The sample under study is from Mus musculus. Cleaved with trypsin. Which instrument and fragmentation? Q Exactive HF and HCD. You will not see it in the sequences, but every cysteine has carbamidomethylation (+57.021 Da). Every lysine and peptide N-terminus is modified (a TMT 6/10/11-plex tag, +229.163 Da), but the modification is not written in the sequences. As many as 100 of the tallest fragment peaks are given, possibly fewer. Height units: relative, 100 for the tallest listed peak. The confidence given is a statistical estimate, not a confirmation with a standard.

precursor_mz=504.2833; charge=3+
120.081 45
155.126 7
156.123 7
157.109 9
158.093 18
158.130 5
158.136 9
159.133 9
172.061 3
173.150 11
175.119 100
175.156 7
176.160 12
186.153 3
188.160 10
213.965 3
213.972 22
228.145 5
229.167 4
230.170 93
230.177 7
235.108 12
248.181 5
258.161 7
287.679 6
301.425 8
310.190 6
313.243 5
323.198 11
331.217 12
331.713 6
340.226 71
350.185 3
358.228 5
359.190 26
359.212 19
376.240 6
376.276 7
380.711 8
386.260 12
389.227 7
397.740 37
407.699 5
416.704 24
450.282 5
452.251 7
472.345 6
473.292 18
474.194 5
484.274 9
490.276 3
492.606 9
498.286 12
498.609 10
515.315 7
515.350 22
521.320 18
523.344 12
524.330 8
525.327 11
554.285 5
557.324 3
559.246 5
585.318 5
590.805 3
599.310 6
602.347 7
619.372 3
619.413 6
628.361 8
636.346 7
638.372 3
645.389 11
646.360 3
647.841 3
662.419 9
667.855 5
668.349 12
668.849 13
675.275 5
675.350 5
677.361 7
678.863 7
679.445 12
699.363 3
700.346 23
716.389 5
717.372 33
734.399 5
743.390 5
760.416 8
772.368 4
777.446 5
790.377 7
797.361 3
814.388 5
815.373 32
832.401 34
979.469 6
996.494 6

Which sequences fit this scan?
ERSDDFKR, 0.99

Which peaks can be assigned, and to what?
y1 175.119; whole tag 230.170; y3++ 340.226; immonium F 120.081; y4++ 397.740; b5 832.401; b4 717.372; b5-NH3 815.373; b4++ 359.190; b5++ 416.704; b4-NH3 700.346; y2-NH3 515.350; b1 359.212; y1-NH3 158.093; y3 679.445; precursor-H2O+++ 498.286; a1 331.217; precursor-NH3+++ 498.609; y3-NH3 662.419; y1-H2O 157.109; b2 515.315; b2++ 258.161; y4-NH3++ 389.227; b3 602.347; y3-NH3++ 331.713; b6 979.469; b5-H2O 814.388; b3-NH3 585.318; internal RSDD 474.194; y4-NH3 777.446; b5-H2O++ 407.699; b4-H2O 699.363; b4-H2O++ 350.185

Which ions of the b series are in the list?
b1, b2, b3, b4, b5 and b6.

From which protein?
Glutamate receptor ionotropic, NMDA 2B (Grin2b, Q01097), residues 1157 to 1164.

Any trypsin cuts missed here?
Missed sites: 2, after R2 and K7.